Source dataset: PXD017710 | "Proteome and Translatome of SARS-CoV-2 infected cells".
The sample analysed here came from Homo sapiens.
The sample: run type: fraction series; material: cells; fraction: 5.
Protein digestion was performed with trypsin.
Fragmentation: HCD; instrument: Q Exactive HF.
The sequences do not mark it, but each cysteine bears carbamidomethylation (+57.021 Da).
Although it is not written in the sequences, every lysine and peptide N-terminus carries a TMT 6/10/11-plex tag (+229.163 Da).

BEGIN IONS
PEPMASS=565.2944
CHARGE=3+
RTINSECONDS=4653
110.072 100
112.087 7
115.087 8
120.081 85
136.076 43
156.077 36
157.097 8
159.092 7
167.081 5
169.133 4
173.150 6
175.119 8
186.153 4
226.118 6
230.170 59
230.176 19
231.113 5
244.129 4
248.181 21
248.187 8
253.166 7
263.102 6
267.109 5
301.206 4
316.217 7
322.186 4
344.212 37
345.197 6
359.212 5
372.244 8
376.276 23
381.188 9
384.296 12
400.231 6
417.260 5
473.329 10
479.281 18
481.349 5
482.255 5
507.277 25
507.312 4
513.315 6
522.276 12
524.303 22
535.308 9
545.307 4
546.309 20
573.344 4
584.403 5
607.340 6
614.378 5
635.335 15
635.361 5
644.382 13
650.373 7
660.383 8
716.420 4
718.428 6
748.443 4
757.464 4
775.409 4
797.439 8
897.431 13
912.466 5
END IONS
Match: NYQFDFLRPQH, confident, 99%
Precursor mass error: +2.3 ppm; Explained intensity: 59%; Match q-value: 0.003; From protein: Splicing factor 3A subunit 1 (SF3A1, Q15459); Taxon: Homo sapiens; Specificity: one end was not made by the enzyme; Residues whose order the peaks leave open: L7-R8, P9-Q10
Explained peaks:
* 156.077 = y(1)
* 381.188 = y(3)
* 650.373 = y(5)
* 797.439 = y(6)
* 912.466 = y(7)
* 344.212 = b(1)
* 507.277 = b(2)
* 635.335 = b(3)
* 897.431 = b(5)
* 267.109 = y(2)-NH3
* 316.217 = a(1)
* 479.281 = a(2)
* 607.340 = a(3)
* 226.118 = internal PQ
* 263.102 = internal FD
* 417.260 = internal FLR
* 110.072 = imm. H
* 112.087 = imm. R-NH3
* 120.081 = imm. F
* 136.076 = imm. Y
* 230.170 = whole tag